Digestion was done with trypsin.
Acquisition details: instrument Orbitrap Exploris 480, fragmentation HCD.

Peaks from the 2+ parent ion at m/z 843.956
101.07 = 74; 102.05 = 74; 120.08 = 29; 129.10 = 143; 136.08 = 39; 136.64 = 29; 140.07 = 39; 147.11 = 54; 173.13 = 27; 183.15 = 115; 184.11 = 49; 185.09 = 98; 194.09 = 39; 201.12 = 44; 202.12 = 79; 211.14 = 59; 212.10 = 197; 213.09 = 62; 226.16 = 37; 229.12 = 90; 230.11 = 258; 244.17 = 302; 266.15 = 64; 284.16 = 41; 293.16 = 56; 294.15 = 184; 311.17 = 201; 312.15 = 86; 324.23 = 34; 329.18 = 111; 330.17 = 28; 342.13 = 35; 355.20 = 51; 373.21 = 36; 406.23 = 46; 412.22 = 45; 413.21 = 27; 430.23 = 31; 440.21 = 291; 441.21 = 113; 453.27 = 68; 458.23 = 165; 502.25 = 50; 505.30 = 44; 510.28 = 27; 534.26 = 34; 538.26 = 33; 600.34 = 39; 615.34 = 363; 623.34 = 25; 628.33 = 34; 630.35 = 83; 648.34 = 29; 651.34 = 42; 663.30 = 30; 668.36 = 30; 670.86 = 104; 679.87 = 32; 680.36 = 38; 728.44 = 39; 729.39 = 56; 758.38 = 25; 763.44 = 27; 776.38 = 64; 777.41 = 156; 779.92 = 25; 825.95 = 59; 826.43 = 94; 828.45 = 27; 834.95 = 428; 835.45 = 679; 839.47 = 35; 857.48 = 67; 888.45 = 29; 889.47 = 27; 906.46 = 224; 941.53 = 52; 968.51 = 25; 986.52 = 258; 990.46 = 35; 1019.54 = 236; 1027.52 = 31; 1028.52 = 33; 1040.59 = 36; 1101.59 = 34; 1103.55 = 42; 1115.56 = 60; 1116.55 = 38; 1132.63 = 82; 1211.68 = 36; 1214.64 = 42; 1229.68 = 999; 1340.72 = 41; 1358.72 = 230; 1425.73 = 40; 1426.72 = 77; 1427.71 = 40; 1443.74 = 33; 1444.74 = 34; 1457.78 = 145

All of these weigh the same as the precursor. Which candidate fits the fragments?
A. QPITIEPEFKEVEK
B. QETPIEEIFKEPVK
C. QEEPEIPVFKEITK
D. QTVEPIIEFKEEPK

Answer: D
Ion types: b and y; matched: 2 for A, 2 for B, 2 for C and 21 for D.

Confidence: very high, 99%
Matched peaks:
ion	m/z
y1	147.11
y2	244.17
y3	373.21
y4	502.25
y5	630.35
y6	777.41
y7	906.46
y8	1019.54
y8^2	510.28
y9	1132.63
y10	1229.68
y10^2	615.34
y11	1358.72
y11^2	679.87
y12	1457.78
y13^2	779.92
b2	230.11
b3	329.18
b4	458.23
b6	668.36
b12	1443.74
y1-H2O	129.10
y2-H2O	226.16
y3-H2O	355.20
y7-H2O	888.45
y11-H2O	1340.72
y11-H2O^2	670.86
b2-H2O	212.10
b2-NH3	213.09
b3-H2O	311.17
b3-NH3	312.15
b4-H2O	440.21
b5-NH3	538.26
b6-NH3	651.34
b7-H2O	763.44
b12-H2O	1425.73
b12-NH3	1426.72
a1	101.07
a2	202.12
a4	430.23
precursor-H2O^2	834.95
precursor-NH3^2	835.45
int. TV-CO	173.13
int. PI-CO	183.15
int. TV	201.12
int. PI	211.14
int. VE	229.12
int. PII	324.23
int. EPII	453.27
int. EFKE	534.26
int. PIIEF	600.34
int. PIIEFK	728.44
imm. E	102.05
imm. F	120.08
y11^2 M+1	680.36
b12 M+1	1444.74
Likely co-fragmented peptide: FEDNAAVIVTPEGTPK, 2+, precursor 844.43. Ions: y6 628.33, y8 828.45, y9 941.53, y10 1040.59